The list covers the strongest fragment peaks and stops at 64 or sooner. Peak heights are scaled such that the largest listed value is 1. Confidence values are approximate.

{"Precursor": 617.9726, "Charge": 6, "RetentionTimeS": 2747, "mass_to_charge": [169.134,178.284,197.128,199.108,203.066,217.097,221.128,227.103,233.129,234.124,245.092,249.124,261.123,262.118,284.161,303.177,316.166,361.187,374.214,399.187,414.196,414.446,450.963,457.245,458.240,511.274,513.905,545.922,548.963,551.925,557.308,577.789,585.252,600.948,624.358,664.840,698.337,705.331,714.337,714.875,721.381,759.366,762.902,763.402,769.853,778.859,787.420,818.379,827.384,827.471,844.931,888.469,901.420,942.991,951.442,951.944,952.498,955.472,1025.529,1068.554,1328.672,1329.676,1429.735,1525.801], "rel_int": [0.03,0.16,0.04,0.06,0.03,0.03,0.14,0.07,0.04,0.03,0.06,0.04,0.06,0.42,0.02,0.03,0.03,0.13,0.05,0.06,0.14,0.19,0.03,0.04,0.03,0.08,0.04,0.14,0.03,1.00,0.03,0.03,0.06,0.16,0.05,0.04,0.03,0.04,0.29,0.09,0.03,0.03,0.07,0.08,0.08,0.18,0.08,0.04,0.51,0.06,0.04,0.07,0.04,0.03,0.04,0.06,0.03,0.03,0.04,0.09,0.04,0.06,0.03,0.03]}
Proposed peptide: FNVPVSDADIEKLPYITFPEGSEEHTYLHAQR
Reliability: confident
Chemical formula: C168H248N42O53; Calculated monoisotopic mass: 3701.8002 Da; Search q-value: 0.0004; Protein match: Pyruvate dehydrogenase E1 component (aceE, P0AFG9); Position in protein: 425-456; Protein's organism: Escherichia coli; Residues whose order the peaks leave open: F1-N2, S6-D7, A8-L13, G21-E23, Q31-R32
Peak assignments: y2 +QR = 303.177, y3 +A = 374.214, y4 +H = 511.274, y5 +L = 624.358, y6 +Y = 787.420, y7 +T = 888.469, y8 +H = 1025.529, y9 2+ +E = 577.789, y12 2+ +GSE = 714.337, y13 2+ +E = 778.859, y14 2+ +P = 827.384, y14 3+ = 551.925, y15 3+ +F = 600.948, y16 2+ +T = 951.442, b2 +FN = 262.118, b3 +V = 361.187, b4 +P = 458.240, b5 +V = 557.308, b7 +SD = 759.366, b13 2+ = 714.875, b14 +P = 1525.801, b14 2+ = 763.402, b15 2+ +Y = 844.931, y12-H2O 2+ = 705.331, y13-H2O 2+ = 769.853, y14-H2O 2+ = 818.379, b2-NH3 = 245.092, b17-H2O 2+ = 942.991, a2 = 234.124, int VP-CO = 169.134, int VP = 197.128, int PE-CO = 199.108, int SD = 203.066, int TF-CO = 221.128, int PE = 227.103, int PY-CO = 233.129, int TF = 249.124, int PY = 261.123, int PVS = 284.161, int PVSD = 399.187, int PVSDAD = 585.252, y16 2+ isotope = 951.944

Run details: The biological source of the sample is Escherichia coli. Conditions of this sample: run type: fraction series; strain: K12; material: affinity pull-down eluate from cell lysate; genotype: SPA-tagged nusG; treatment: anti-FLAG pull-down, bait NusG; extract: sulfo-SDA crosslinked tryptic peptides, peptide size exclusion fraction; fraction: SEC fraction 06. Proteins were cut into peptides with trypsin. Instrument of acquisition: Orbitrap Fusion Lumos.